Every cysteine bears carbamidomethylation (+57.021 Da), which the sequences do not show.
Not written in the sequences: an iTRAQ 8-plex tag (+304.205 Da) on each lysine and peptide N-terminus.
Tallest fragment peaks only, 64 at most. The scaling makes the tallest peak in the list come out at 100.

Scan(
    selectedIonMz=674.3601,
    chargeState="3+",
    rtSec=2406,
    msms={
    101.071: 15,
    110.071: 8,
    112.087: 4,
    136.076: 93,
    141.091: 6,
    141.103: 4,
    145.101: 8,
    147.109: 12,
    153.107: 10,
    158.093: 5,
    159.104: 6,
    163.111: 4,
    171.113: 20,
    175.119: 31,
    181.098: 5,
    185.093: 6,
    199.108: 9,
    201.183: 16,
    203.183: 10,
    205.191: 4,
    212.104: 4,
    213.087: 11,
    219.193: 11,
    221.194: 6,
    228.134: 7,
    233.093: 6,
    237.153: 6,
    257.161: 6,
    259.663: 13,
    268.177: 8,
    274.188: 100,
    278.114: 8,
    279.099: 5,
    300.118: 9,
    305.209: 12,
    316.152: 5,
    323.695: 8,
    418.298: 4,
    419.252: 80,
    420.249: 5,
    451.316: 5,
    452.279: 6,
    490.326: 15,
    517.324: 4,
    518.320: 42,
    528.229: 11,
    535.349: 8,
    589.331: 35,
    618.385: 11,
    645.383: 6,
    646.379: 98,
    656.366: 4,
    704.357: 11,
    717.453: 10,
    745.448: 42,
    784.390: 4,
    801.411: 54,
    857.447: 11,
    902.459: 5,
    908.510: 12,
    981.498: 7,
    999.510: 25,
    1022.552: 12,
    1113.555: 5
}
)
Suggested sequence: NVQVYNPTPN(+0.98)SLDVR - secure, 99%
Modifications: deamidation on N10 | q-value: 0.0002 | Neutral mass: 2020.058 Da | Residues whose order the peaks leave open: S11-D13
Peaks accounted for: 175.12 -> y1 | 274.19 -> y2 | 589.33 -> y5 | 704.36 -> y6 | 801.41 -> y7 | 902.46 -> y8 | 999.51 -> y9 | 1113.56 -> y10 | 419.25 -> b1 | 518.32 -> b2 | 646.38 -> b3 | 745.45 -> b4 | 908.51 -> b5 | 1022.55 -> b6 | 158.09 -> y1-NH3 | 257.16 -> y2-NH3 | 784.39 -> y7-NH3 | 981.50 -> y9-H2O | 490.33 -> a2 | 618.39 -> a3 | 717.45 -> a4 | 171.11 -> PT-CO internal | 181.10 -> PT-H2O internal | 185.09 -> PN(+0.98)-CO internal | 199.11 -> PT internal | 212.10 -> NP internal | 213.09 -> PN(+0.98) internal | 228.13 -> VQ internal | 278.11 -> YN internal | 300.12 -> PN(+0.98)S internal | 316.15 -> N(+0.98)SL internal | 528.23 -> PN(+0.98)SLD internal | 101.07 -> Q immonium | 112.09 -> R-NH3 immonium | 136.08 -> Y immonium

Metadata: The sample comes from Capra hircus. Sample conditions: strain: Anhui white goat; material: ovary; itraq mix: prepubertal and pubertal ovaries. Proteolytic enzyme: trypsin. Acquisition was done on Q Exactive HF.